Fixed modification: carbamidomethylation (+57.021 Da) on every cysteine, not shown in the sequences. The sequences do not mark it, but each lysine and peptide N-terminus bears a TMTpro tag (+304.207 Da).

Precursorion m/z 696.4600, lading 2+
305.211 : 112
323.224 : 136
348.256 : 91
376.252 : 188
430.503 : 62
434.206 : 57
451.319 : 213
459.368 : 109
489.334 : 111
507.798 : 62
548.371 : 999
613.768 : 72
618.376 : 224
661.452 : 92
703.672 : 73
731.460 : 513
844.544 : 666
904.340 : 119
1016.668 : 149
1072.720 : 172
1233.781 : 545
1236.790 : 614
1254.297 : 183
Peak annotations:
451.319  y1
548.371  y2
661.452  y3
1016.668  y6
376.252  b1
489.334  b2
618.376  b3
731.460  b4
844.544  b5
348.256  a1
What it could be:
1. ALELLPK 99%
PTMs: only the fixed ones
Molecular formula: C53[13C]14H116N10[15N]4O16
Calculated mass: 1390.9045 Da
Precursor mass error: +0.7 ppm
Taxon: Homo sapiens
Observed mass: 1390.905 Da

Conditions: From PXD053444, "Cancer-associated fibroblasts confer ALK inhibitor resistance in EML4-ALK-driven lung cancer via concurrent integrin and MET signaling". The sample was taken from Homo sapiens. Experimental condition: run type: fraction series; extract: whole proteome (no phospho-enrichment); tmt channels: vehicle (DMSO) or ALK inhibitor (AL1), monoculture or coculture with fibroblasts, 4 replicates each; fraction: 21. Digestion of the proteins employed trypsin. These spectra were measured on Q Exactive.